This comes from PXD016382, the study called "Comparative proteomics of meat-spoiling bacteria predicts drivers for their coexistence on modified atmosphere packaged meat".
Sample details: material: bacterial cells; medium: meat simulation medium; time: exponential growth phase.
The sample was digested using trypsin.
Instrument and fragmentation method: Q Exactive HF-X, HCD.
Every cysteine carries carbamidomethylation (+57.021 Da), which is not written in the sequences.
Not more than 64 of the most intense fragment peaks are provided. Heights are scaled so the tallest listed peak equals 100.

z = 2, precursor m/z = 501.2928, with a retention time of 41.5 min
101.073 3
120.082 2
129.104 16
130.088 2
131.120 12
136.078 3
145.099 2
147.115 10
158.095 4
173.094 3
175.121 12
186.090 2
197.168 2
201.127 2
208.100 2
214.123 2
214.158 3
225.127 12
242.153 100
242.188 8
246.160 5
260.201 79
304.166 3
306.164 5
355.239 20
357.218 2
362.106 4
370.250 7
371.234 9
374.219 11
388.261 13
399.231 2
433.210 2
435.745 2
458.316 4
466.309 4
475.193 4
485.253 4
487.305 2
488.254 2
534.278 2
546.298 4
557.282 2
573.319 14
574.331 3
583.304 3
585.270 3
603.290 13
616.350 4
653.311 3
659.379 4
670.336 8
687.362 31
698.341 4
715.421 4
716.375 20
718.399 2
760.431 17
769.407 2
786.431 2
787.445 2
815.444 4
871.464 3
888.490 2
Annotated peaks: 175.121 y1 +R, 304.166 y2 +E, 433.210 y3 +E, 546.298 y4 +L, 659.379 y5 +L, 760.431 y6 +T, 888.490 y7 +Q, 242.153 b2 +IQ, 158.095 y1-NH3, 871.464 y7-NH3, 435.745 y7-H2O(2+), 225.127 b2-NH3, 214.158 a2, 101.073 Q immonium
Rank 1: IQTLLEER
Posterior probability: 99%
Lower-ranked matches: none close
Mods: none | Chemical formula: C43H76N12O15 | Intensity explained: 32% | Bond coverage: 7 of 7 | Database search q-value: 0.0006 | Observed mass: 1000.571 Da | Order taken from the database: none